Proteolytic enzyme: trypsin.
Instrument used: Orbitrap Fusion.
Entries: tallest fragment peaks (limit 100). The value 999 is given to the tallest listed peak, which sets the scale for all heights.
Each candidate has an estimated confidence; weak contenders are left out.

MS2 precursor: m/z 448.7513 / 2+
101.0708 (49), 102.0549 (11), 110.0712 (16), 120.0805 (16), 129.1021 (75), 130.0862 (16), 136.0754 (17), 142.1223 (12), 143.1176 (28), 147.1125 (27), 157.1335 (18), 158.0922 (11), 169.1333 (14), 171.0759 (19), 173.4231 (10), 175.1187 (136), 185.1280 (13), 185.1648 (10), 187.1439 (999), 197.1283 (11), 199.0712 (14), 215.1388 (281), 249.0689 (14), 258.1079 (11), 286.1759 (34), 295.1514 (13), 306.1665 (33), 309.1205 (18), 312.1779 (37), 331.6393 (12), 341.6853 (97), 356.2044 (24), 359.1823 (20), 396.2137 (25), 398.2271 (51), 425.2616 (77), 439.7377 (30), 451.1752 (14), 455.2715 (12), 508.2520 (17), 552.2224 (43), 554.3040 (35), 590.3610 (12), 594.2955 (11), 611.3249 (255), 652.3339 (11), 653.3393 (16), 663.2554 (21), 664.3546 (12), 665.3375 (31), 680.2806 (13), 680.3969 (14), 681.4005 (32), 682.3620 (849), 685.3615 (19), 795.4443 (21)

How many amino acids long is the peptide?
8 residues in total.

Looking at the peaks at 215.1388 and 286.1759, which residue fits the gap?
Difference 71.0371, in line with alanine (A) (residue mass 71.0371).

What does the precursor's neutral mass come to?
That works out to 895.488 Da: (m/z − 1.00728) × 2.

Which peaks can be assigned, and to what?
* 175.1187 = y1
* 312.1779 = y2
* 425.2616 = y3
* 554.3040 = y4
* 611.3249 = y5
* 306.1665 = y5++
* 682.3620 = y6
* 341.6853 = y6++
* 795.4443 = y7
* 398.2271 = y7++
* 215.1388 = b2
* 286.1759 = b3
* 158.0922 = y1-NH3
* 295.1514 = y2-NH3
* 594.2955 = y5-NH3
* 664.3546 = y6-H2O
* 665.3375 = y6-NH3
* 197.1283 = b2-H2O
* 187.1439 = a2
* 157.1335 = internal LA-CO
* 185.1280 = internal LA
* 258.1079 = internal AGE
* 102.0549 = imm(E)
* 110.0712 = imm(H)

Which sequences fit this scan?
{"TLAGELHR": 0.99}

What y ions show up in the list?
y1, y2, y3, y4, y5, y6 and y7.

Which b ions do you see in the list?
b2 and b3.

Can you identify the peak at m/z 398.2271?
m/z 398.2271 = y7++; the last 7 residues (LAGELHR), charge 2+.

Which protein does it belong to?
Fructose PTS transporter subunit IIA (WMQ36_17030, A0ABV1DA88, Enterocloster hominis), residues 24 to 31.